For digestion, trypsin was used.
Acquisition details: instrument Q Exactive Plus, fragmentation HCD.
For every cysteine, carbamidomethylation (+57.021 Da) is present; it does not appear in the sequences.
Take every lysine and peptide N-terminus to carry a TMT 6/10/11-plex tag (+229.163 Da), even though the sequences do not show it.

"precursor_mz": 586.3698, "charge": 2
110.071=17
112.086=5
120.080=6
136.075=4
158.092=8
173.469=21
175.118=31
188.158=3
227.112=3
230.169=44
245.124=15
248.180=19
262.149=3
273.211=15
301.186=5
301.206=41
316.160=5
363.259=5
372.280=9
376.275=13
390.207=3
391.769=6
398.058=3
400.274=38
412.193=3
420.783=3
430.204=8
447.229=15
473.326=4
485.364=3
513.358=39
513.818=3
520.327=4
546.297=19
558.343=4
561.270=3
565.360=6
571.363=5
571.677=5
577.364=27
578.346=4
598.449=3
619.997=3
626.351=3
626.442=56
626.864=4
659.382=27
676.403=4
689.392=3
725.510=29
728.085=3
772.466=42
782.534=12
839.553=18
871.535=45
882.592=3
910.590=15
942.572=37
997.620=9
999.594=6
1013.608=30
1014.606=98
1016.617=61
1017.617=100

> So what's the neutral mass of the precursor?
Result 1170.725 Da; calc: (m/z − 1.00728) × 2.

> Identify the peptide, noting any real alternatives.
  AVILVGGASR (prob. 0.99)

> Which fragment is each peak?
{"175.118": "y1", "262.149": "y2", "390.207": "y4", "447.229": "y5", "546.297": "y6", "659.382": "y7", "772.466": "y8", "871.535": "y9", "301.206": "b1", "400.274": "b2", "513.358": "b3", "626.442": "b4", "725.510": "b5", "782.534": "b6", "839.553": "b7", "910.590": "b8", "997.620": "b9", "158.092": "y1-NH3", "245.124": "y2-NH3", "316.160": "y3-NH3", "430.204": "y5-NH3", "273.211": "a1", "372.280": "a2", "485.364": "a3", "598.449": "a4", "882.592": "a8", "577.364": "p-H2O 2+", "112.086": "immonium R-NH3", "230.169": "intact tag"}

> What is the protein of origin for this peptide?
Mannose-1-phosphate guanyltransferase (CTHT_0063970, G0SEJ5, Chaetomium thermophilum), residues 20 to 29.

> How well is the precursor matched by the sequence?
Referenced to the computed m/z of 586.3716, the error is -3.2 ppm.

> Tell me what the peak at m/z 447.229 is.
The peak at m/z 447.229 is y5: the last 5 residues (GGASR), charge 1+.